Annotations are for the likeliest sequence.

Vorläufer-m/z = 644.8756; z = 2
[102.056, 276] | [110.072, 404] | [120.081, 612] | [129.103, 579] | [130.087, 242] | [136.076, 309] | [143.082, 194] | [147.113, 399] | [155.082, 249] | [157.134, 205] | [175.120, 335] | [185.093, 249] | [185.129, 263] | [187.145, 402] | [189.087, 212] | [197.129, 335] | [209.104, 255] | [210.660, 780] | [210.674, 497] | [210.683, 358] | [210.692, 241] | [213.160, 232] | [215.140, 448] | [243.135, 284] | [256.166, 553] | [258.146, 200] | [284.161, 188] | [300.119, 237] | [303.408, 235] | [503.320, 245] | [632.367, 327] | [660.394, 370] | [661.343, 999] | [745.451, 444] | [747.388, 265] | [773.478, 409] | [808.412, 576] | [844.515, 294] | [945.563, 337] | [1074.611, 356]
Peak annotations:
m/z 147.11: y1 +K
m/z 503.32: y5
m/z 632.37: y6 +E
m/z 745.45: y7 +L
m/z 945.56: y9 +SL
m/z 1074.61: y10 +E
m/z 215.14: b2 +LT
m/z 129.10: y1-H2O
m/z 130.09: y1-NH3
m/z 197.13: b2-H2O
m/z 187.15: a2
m/z 102.06: imm. E
Putative peptide: LTESLLESGVLK (prob. 0.99)
Modified residues: none | Theoretical neutral mass: 1287.7286 Da | Bond coverage: 6 of 11 | Protein's organism: Drosophila melanogaster | Neutral mass: 1287.737 Da

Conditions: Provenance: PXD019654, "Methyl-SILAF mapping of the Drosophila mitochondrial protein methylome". The biological source of the sample is Drosophila melanogaster. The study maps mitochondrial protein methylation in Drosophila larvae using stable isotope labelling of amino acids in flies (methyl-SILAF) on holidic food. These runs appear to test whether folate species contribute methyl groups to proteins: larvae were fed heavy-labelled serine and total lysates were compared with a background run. Digestion enzyme: trypsin. For these spectra the fragmentation method was HCD.